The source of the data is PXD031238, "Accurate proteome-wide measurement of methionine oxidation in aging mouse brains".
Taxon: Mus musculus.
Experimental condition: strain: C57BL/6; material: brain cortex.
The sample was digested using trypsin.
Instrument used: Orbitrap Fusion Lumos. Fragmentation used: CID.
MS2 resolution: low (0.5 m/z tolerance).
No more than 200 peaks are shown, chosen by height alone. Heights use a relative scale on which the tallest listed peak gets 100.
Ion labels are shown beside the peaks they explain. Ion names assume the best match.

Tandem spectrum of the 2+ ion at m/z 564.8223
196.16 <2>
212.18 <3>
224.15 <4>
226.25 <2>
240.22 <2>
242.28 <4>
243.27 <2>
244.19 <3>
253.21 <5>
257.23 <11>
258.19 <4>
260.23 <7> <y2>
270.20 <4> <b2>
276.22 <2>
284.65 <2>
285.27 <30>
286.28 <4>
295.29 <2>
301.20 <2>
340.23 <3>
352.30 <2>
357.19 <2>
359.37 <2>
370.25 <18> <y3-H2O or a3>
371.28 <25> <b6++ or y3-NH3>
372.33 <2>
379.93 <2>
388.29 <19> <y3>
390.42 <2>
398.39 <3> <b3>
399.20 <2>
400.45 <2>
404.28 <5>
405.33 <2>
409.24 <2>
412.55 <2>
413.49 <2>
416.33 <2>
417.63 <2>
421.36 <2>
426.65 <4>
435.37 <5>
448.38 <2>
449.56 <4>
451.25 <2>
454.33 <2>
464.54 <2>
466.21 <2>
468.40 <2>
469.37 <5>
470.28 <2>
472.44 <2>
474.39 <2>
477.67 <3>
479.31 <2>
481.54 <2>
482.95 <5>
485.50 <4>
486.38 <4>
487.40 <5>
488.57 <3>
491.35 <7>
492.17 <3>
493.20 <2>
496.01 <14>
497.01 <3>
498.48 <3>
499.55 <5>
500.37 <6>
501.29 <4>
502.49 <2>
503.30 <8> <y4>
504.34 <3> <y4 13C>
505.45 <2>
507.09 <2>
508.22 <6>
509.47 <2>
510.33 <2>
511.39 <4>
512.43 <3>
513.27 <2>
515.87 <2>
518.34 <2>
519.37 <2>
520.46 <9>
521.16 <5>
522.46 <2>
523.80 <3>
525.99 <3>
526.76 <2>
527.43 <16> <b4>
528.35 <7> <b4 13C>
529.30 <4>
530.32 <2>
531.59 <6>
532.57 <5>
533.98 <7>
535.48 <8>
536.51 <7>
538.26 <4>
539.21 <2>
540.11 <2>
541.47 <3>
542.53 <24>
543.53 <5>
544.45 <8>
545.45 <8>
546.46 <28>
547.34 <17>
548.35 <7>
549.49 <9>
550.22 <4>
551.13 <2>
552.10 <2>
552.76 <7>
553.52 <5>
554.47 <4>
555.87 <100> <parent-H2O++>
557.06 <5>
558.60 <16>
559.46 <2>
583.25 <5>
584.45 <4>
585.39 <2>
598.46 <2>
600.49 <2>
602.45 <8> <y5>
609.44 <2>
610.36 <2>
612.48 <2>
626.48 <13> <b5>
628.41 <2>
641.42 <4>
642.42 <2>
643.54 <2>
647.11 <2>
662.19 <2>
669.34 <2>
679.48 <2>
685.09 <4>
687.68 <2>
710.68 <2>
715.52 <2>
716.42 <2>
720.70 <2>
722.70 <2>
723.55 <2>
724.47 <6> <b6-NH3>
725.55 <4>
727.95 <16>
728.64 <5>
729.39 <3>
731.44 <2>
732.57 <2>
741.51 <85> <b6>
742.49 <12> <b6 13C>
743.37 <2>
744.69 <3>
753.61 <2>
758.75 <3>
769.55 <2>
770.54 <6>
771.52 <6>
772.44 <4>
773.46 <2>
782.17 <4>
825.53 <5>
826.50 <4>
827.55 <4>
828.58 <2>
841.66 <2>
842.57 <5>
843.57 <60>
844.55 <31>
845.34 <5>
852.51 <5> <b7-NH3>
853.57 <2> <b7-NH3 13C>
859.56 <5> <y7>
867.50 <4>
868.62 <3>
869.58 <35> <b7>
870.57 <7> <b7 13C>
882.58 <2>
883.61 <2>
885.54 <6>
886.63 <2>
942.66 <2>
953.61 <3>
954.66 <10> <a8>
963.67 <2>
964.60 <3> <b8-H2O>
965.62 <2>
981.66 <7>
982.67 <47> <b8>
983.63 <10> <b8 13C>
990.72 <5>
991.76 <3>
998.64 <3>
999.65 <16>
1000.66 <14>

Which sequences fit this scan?
LRQEVDQLK [99%]